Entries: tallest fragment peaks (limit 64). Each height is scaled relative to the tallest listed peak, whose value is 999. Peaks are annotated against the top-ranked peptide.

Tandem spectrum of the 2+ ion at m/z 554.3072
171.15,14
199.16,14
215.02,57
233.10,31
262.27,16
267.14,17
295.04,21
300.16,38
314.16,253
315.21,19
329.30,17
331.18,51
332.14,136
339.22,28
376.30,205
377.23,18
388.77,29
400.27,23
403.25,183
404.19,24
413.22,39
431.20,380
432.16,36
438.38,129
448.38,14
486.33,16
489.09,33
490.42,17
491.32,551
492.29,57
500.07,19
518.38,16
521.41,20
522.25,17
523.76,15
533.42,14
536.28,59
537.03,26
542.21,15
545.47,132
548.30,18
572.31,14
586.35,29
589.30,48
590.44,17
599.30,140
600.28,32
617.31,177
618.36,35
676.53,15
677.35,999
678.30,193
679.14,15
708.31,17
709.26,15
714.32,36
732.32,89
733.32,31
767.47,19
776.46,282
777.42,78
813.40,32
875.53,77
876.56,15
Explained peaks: 677.35 y3, 491.32 y2, 431.20 b4, 776.46 y4, 314.16 b3-18, 376.30 y1, 678.30 y3 iso1, 403.25 a4, 617.31 b5, 599.30 b5-18, 332.14 b3, 545.47 precursor-18^2+, 438.38 y5^2+, 732.32 b6, 777.42 y4 iso1, 875.53 y5, 492.29 y2 iso1, 215.02 b2-18, 589.30 a5, 413.22 b4-18, 432.16 b4 iso1, 714.32 b6-18, 618.36 b5 iso1, 733.32 b6 iso1, 233.10 b2, 388.77 y4^2+, 377.23 y1 iso1, 876.56 y5 iso1
ID: MTVVWDK[+229.1629]
Chance of being right: 0.99
Modified residues: a TMT 6/10/11-plex tag on K7; Theoretical neutral mass: 1106.5997 Da; Explained intensity: 85%; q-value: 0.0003; From protein: Dihydropyrimidinase-related protein 1 (CRMP1, Q14194); Residues: 362-368; Observed mass: 1106.600 Da; Residues whose order the peaks leave open: M1-T2

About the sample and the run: The material is from Homo sapiens. Sample conditions: strain: SH-SY5Y; material: cell lysate; extract: streptavidin enrichment of probe-labelled proteins. Proteins were proteolysed with trypsin. Data were collected with CID fragmentation on Orbitrap Fusion Lumos. Fragment masses are of low resolution, good to about 0.5 m/z.